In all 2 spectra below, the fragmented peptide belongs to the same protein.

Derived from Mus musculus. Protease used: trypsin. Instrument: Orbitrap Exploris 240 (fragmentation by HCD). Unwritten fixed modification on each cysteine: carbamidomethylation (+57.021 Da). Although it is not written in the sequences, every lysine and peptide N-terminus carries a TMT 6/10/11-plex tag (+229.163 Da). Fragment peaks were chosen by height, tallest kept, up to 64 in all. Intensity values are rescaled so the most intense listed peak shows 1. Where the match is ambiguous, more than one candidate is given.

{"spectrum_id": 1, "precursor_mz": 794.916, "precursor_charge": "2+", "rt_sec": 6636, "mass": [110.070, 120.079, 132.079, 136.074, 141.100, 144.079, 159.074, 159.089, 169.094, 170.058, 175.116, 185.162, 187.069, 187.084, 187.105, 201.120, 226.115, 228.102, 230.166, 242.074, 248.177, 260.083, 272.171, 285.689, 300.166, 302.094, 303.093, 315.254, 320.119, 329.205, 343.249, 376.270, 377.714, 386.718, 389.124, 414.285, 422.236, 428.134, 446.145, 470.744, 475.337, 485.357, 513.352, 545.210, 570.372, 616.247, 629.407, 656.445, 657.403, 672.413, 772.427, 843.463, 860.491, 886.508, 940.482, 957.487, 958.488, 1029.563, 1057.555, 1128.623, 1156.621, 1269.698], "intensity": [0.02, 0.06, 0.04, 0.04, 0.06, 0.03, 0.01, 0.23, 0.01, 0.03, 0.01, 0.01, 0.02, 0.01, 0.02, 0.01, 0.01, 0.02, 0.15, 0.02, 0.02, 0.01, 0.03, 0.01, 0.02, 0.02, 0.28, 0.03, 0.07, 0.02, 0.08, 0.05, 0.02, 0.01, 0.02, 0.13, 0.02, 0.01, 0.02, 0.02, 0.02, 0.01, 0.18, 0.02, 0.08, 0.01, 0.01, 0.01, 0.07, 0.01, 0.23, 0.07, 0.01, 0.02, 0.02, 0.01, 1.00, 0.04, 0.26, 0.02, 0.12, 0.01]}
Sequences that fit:
  IAVGSDADVVIWD [firm]
Fragment matches:
internal-DA-CO	159.074
immonium W	159.089
internal-DA	187.069
intact tag	230.166
internal-GSD-H2O	242.074
internal-GSD	260.083
internal-IW-CO	272.171
internal-IW	300.166
internal-DAD	302.094
a1	315.254
y2	320.119
b1	343.249
internal-SDAD	389.124
b2	414.285
a3	485.357
b3	513.352
b4	570.372
a5	629.407
b5	657.403
b6	772.427
b7	843.463
b8-H2O	940.482
b8	958.488
a9	1029.563
b9	1057.555
a10	1128.623
b10	1156.621
b11	1269.698

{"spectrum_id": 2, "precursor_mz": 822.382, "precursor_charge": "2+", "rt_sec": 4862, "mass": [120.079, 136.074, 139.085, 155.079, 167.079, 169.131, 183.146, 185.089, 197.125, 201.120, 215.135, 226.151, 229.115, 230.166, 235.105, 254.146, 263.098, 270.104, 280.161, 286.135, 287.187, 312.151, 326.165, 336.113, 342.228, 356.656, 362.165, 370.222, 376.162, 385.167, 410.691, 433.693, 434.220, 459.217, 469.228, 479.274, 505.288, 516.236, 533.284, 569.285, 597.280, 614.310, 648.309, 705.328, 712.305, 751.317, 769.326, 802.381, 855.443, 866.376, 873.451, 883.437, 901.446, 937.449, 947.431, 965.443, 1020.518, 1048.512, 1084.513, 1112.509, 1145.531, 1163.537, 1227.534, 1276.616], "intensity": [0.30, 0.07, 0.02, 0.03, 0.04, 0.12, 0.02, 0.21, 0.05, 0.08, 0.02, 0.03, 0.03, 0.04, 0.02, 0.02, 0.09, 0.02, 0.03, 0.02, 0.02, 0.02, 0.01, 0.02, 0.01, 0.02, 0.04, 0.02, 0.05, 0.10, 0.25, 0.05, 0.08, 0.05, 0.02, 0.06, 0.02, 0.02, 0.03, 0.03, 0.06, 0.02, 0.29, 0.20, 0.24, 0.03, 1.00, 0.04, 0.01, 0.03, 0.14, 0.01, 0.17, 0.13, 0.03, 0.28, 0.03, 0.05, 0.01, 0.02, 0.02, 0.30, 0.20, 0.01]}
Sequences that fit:
  GM(ox)YDGPVYEVPAT [firm]
Fragment matches:
immonium Y	136.074
intact tag	230.166
internal-GPV	254.146
internal-DGP	270.104
b1	287.187
internal-EVP	326.165
internal-YDG	336.113
b2-CH4SO	370.222
b2	434.220
b3-CH4SO	533.284
a3	569.285
b3	597.280
b4-CH4SO	648.309
b5-CH4SO	705.328
b4	712.305
b5-H2O	751.317
b5	769.326
b6-CH4SO	802.381
b6	866.376
b7-CH4SO	901.446
a7	937.449
b7-H2O	947.431
b7	965.443

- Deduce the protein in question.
  Dihydropyrimidinase-related protein 1 (Crmp1, P97427).

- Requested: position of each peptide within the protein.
  IAVGSDADVVIWD (401-413), GMYDGPVYEVPAT (497-509).

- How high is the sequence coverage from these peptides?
  Sequence coverage is 5% (26 of 572 residues).